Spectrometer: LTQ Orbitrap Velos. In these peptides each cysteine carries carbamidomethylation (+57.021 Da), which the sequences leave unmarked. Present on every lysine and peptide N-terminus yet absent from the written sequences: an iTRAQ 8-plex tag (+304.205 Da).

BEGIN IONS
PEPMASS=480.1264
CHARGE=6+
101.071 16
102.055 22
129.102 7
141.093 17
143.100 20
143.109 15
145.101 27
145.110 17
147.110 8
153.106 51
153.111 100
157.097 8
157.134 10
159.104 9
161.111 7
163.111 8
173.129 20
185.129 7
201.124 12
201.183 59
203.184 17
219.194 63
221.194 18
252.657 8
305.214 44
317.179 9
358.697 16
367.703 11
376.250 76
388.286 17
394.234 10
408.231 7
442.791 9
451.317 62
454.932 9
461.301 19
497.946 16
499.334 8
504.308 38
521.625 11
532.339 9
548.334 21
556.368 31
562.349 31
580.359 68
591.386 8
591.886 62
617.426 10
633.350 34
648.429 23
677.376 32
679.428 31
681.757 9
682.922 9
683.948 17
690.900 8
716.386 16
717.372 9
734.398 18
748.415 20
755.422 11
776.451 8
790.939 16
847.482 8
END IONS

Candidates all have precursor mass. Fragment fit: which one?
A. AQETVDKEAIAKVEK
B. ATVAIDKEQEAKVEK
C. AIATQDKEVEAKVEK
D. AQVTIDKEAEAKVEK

A

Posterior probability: 0.99
Assignments: 101.071 [Q immonium] | 102.055 [E immonium] | 157.134 [int. AI-CO] | 173.129 [int. TV-CO] | 185.129 [int. AI] | 201.124 [int. TV] | 305.214 [intact tag] | 376.250 [b1+] | 451.317 [y1+] | 504.308 [b2+] | 548.334 [int. DK] | 556.368 [y4++] | 562.349 [y2-H2O+] | 580.359 [y2+] | 591.886 [y5++] | 617.426 [int. IAK] | 633.350 [b3+] | 648.429 [y6++] | 677.376 [int. DKE] | 679.428 [y3+] | 681.757 [y10+++] | 683.948 [y7++] | 690.900 [b7++] | 716.386 [b4-H2O+] | 717.372 [b4-NH3+] | 734.398 [b4+] | 748.415 [int. DKEA] | 755.422 [b8++] | 776.451 [int. VDKE] | 790.939 [b9++] | 847.482 [b10++]